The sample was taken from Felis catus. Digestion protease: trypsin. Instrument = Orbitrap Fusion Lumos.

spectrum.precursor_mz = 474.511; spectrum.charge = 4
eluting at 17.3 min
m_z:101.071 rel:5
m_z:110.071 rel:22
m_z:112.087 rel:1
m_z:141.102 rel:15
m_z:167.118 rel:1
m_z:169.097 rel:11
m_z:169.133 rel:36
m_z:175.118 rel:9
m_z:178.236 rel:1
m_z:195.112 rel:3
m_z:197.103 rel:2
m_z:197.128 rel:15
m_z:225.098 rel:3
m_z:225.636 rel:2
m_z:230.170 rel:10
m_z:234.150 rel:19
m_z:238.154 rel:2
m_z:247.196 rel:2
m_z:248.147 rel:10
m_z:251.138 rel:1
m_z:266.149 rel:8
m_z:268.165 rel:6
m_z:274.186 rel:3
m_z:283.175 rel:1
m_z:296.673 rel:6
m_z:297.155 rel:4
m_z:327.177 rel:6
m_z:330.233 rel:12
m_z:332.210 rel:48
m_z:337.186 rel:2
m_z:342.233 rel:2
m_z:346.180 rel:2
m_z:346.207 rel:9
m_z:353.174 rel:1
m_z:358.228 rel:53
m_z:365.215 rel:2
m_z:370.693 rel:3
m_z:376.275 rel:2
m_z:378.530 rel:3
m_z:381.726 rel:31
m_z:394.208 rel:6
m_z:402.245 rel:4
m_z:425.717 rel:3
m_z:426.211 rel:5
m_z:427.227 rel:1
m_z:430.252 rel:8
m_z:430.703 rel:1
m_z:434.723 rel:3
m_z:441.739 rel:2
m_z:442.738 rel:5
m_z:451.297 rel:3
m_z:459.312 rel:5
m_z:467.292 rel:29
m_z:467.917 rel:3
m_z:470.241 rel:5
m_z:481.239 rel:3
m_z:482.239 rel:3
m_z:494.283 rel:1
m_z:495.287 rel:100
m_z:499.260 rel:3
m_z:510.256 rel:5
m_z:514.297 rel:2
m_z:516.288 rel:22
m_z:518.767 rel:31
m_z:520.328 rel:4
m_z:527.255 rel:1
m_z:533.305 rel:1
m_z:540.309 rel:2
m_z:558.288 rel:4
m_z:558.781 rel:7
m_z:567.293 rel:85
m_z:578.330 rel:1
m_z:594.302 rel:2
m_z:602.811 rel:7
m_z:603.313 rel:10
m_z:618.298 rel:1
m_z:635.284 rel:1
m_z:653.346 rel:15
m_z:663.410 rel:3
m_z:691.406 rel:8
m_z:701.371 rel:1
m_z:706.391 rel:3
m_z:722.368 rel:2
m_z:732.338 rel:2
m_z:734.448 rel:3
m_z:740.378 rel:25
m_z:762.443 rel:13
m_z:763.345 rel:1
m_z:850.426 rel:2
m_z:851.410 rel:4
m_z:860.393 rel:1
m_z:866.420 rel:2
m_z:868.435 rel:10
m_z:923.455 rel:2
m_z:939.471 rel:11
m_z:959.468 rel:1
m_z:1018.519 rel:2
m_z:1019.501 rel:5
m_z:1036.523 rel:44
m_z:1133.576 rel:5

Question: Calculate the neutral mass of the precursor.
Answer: Neutral mass = 4 × (m/z − 1.00728) = 1894.015 Da.

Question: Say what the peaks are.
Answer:
m/z 101.071: Imm-Q
m/z 110.071: Imm-H
m/z 112.087: Imm-R-NH3
m/z 141.102: int AP-CO
m/z 167.118: int PP-CO
m/z 169.097: int AP
m/z 169.133: int PV-CO
m/z 175.118: y1
m/z 195.112: int PP
m/z 197.103: int SH-CO
m/z 197.128: int PV
m/z 225.098: int SH
m/z 230.170: whole tag
m/z 248.147: b2^2
m/z 266.149: int APP
m/z 268.165: int PVA
m/z 274.186: y2
m/z 296.673: b3^2
m/z 297.155: int PAQ
m/z 327.177: y5^2
m/z 330.233: a1
m/z 337.186: int APPA
m/z 346.180: y9^3
m/z 346.207: b4^2
m/z 358.228: b1
m/z 365.215: int PVAP
m/z 370.693: y6^2
m/z 378.530: y10^3
m/z 381.726: b5^2
m/z 394.208: int PPAQ
m/z 402.245: y3
m/z 425.717: y7-H2O^2
m/z 426.211: y7-NH3^2
m/z 430.252: b6^2
m/z 434.723: y7^2
m/z 467.292: a2
m/z 470.241: y8^2
m/z 481.239: int PPAQS
m/z 495.287: b2
m/z 499.260: y4-NH3
m/z 510.256: y9-NH3^2
m/z 514.297: b8^2
m/z 516.288: y4
m/z 518.767: y9^2
m/z 533.305: int PVAPPA
m/z 558.288: y10-H2O^2
m/z 558.781: y10-NH3^2
m/z 567.293: y10^2
m/z 578.330: b9^2
m/z 594.302: y11-NH3^2
m/z 602.811: y11^2
m/z 603.313: y11^2+i
m/z 618.298: int PPAQSH
m/z 635.284: int PAQSHN
m/z 653.346: y5
m/z 663.410: a4
m/z 691.406: b4
m/z 722.368: y6-H2O
m/z 734.448: a5
m/z 740.378: y6
m/z 762.443: b5
m/z 850.426: y7-H2O
m/z 851.410: y7-NH3
m/z 868.435: y7
m/z 939.471: y8
m/z 1018.519: y9-H2O
m/z 1019.501: y9-NH3
m/z 1036.523: y9
m/z 1133.576: y10

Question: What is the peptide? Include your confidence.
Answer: [+229.1629]-QHPVAPPAQSHNQVR
Probability correct: 99%

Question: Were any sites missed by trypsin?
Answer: No, none.

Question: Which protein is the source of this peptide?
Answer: Zyxin (ZYX, A0ABI7YCF8), residues 670 to 684.